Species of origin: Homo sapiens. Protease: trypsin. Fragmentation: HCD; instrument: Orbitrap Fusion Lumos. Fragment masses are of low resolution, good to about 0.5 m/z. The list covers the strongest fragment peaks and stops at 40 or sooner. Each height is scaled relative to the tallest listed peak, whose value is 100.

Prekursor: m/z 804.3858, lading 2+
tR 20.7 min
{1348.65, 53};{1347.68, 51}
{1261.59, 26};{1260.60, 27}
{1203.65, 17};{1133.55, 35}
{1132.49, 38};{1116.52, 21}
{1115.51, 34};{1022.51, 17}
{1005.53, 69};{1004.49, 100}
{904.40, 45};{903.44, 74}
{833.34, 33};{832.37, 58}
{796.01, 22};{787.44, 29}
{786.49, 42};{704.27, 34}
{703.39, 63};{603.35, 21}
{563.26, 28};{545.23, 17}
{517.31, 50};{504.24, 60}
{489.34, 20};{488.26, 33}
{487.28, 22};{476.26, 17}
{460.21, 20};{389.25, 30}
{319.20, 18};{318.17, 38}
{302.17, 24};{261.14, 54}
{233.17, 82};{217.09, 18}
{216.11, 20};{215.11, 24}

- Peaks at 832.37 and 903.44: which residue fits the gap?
  Measured gap 71.07 versus residue mass 71.04: a match to alanine (A).

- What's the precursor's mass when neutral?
  1606.757 Da, the result of (m/z minus 1.00728) times 2.

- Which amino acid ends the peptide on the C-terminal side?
  K, that is, lysine.

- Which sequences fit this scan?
    LFSGAQTAEGEGAGGGAK: 0.99

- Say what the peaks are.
  389.25 (y5), 460.21 (y6), 517.31 (y7), 703.39 (y9), 832.37 (y10), 903.44 (y11), 1004.49 (y12), 1132.49 (y13), 1203.65 (y14), 1260.60 (y15), 1347.68 (y16), 261.14 (b2), 476.26 (b5), 233.17 (a2), 704.27 (y9 iso1), 833.34 (y10 iso1), 904.40 (y11 iso1), 1005.53 (y12 iso1), 1261.59 (y15 iso1), 1348.65 (y16 iso1)

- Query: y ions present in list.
  y5, y6, y7, y9, y10, y11, y12, y13, y14, y15 and y16.